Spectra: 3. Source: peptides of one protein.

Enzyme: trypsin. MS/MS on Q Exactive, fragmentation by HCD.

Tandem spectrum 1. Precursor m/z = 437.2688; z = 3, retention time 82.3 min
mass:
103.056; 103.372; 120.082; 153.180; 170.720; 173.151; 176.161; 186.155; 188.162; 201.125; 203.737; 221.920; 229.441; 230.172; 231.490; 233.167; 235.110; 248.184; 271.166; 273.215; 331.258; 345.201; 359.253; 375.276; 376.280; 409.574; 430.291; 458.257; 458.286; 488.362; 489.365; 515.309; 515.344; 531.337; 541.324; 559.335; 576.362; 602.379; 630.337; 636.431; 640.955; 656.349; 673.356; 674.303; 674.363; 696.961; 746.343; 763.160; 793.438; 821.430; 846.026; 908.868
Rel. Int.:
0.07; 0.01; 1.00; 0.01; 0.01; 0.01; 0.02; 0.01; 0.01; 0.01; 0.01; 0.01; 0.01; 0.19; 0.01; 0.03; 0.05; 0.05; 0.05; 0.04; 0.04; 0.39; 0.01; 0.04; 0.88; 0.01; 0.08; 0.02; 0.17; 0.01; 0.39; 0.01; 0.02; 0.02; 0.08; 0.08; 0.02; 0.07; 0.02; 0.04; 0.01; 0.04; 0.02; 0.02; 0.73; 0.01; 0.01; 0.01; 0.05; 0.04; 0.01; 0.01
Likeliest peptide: (tmt)-DLTDFLK(tmt)
Confidence: secure, 99%
Close rivals: none
Assigned peaks:
120.08	imm F
230.17	whole tag
345.20	b1
359.25	y1-NH3
376.28	y1
430.29	a2
458.29	b2
489.37	y2
531.34	a3
541.32	b3-H2O
559.34	b3
636.43	y3
656.35	b4-H2O
674.36	b4
793.44	a5
821.43	b5

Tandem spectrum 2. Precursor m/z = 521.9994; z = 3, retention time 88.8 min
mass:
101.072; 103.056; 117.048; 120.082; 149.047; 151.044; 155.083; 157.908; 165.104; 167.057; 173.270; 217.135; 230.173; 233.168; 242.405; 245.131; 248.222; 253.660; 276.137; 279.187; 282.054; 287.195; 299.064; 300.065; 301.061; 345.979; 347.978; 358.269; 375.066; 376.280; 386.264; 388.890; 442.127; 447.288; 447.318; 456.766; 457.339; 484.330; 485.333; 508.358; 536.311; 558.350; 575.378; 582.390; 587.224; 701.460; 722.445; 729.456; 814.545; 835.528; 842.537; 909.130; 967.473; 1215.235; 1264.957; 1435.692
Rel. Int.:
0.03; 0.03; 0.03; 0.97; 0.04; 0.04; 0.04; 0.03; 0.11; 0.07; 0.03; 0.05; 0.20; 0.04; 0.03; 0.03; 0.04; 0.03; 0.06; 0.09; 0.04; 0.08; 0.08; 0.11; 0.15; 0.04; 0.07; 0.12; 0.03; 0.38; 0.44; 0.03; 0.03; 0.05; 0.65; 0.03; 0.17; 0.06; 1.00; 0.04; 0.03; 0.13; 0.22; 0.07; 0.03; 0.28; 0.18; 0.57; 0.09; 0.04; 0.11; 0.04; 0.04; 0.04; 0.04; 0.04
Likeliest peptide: (tmt)-GVVPFIFQAK(tmt)
Confidence: secure, 99%
Close rivals: none
Assigned peaks:
101.07	imm Q
120.08	imm F
217.14	int(PF-CO)
230.17	whole tag
245.13	int(PF)
276.14	int(FQ)
287.20	b1
358.27	a2
376.28	y1
386.26	b2
447.32	y2
457.34	a3
485.33	b3
558.35	y3-NH3
575.38	y3
582.39	b4
701.46	a5
722.45	y4
729.46	b5
814.55	a6
835.53	y5
842.54	b6

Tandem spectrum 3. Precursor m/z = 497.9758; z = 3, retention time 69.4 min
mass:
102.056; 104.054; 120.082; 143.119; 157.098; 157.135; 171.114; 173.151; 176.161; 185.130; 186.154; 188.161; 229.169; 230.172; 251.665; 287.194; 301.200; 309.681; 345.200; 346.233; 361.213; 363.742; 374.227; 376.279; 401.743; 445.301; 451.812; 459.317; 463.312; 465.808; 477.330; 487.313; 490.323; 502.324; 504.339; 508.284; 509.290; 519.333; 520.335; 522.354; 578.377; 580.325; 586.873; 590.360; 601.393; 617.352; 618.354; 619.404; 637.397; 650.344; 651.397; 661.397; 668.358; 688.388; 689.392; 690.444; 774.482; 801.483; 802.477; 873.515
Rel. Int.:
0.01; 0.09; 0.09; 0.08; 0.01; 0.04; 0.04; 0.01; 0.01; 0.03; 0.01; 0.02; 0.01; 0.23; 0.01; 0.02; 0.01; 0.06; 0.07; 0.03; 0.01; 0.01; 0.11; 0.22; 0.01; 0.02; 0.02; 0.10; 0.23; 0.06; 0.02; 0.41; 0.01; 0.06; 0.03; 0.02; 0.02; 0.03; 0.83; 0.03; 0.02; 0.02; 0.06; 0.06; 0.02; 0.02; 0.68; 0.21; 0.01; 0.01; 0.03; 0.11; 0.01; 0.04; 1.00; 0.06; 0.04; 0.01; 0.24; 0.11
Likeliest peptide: (tmt)-GSIMALAVGSK(tmt)
Confidence: secure, 99%
Close rivals: none
Assigned peaks:
104.05	imm M
143.12	int(AV-CO)
157.10	int(VG)
157.14	int(AL-CO)
171.11	int(AV)
185.13	int(AL)
230.17	whole tag
251.67	y3-H2O²⁺
287.19	b1
301.20	y4-H2O²⁺
346.23	a2
374.23	b2
376.28	y1
445.30	y2-H2O
459.32	a3
463.31	y2
487.31	b3
502.32	y3-H2O
520.34	y3
590.36	a4
601.39	y4-H2O
618.35	b4
619.40	y4
661.40	a5
689.39	b5
690.44	y5
774.48	a6
802.48	b6
873.52	b7

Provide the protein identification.
Collagen alpha-3(VI) chain (Col6a3, E9PWQ3, Mus musculus).